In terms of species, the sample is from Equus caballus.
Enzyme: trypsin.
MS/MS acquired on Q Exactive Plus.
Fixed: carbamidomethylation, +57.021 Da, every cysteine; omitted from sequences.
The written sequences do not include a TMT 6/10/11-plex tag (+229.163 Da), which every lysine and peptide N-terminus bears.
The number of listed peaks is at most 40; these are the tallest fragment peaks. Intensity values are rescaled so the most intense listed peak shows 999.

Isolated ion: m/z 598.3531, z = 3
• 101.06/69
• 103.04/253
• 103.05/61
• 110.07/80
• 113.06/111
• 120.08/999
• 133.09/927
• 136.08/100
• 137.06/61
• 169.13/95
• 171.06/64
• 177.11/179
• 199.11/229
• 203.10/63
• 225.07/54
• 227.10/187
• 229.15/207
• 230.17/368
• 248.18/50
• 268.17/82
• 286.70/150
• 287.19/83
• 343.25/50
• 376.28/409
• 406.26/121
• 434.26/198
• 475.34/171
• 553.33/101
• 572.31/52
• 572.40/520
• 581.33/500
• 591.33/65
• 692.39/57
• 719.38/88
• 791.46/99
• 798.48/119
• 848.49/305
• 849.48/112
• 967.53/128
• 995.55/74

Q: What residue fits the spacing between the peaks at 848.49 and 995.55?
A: The gap comes to 147.06. The residue that fits is phenylalanine (F), residue mass 147.07.

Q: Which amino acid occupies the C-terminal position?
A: Lysine (K).

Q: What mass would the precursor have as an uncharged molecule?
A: 1792.037 Da, from (m/z − 1.00728) × 3.

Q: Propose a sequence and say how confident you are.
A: GFFPLGFPEPVK (confident)

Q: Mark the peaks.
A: imm(F) = 120.08; y3 = 572.40; b3 = 581.33; y1 = 376.28; tag ion = 230.17; b6 = 848.49; PE-CO internal = 199.11; b2 = 434.26; PE internal = 227.10; y2 = 475.34; y3++ = 286.70; a2 = 406.26; y5 = 798.48; a3 = 553.33; b5 = 791.46; b1 = 287.19; PLG internal = 268.17; b7 = 995.55

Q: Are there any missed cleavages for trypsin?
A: None.

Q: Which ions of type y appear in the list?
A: y1, y2, y3 and y5.

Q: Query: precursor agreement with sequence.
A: Since the calculated m/z is 598.3516, the error works out to +2.5 ppm.

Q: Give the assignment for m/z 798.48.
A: That's y5 at m/z 798.48, in other words the last 5 residues (PEPVK), charge 1+.